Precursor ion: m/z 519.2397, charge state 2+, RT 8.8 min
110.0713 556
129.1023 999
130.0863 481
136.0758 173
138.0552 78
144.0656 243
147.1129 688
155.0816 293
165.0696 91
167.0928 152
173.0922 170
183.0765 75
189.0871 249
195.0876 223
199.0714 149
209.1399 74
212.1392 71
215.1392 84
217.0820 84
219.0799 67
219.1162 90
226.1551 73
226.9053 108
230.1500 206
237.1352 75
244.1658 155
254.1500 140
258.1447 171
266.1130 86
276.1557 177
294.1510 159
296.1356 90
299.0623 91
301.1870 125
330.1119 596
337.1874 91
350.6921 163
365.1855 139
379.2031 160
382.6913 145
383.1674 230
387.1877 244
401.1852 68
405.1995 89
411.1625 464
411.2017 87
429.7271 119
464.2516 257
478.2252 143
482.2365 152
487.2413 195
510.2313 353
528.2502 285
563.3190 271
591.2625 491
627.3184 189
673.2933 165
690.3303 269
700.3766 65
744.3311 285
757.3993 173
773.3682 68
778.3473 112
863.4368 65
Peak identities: y(1) +K at 147.1129, y(2) +M(ox) at 294.1510, y(3) +A at 365.1855, y(4) +Y at 528.2502, y(5) +V at 627.3184, y(6)^2+ +H at 382.6913, y(7)^2+ +G at 411.2017, b(2) +DT at 217.0820, b(4) +GH at 411.1625, b(5) +V at 510.2313, b(6) +Y at 673.2933, b(7) +A at 744.3311, y(1)-H2O at 129.1023, y(1)-NH3 at 130.0863, y(2)-CH4SO at 230.1500, y(3)-CH4SO at 301.1870, y(4)-CH4SO at 464.2516, y(5)-CH4SO at 563.3190, y(6)-CH4SO at 700.3766, y(6)-CH4SO^2+ at 350.6921, y(7)-CH4SO at 757.3993, y(7)-CH4SO^2+ at 379.2031, b(2)-H2O at 199.0714, a(2) at 189.0871, a(4) at 383.1674, a(5) at 482.2365, precursor-CH4SO^2+ at 487.2413, int. TGH at 296.1356, Imm-H at 110.0713, Imm-Y at 136.0758
Suggested sequence: DTGHVYAM(ox)K (0.99)
Molecular formula: C44H68N12O15S
Share of listed intensity explained: 60%
Bonds covered: 7 of 8

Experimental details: The sample was digested using trypsin. Run on Orbitrap Exploris 480, fragmented with HCD.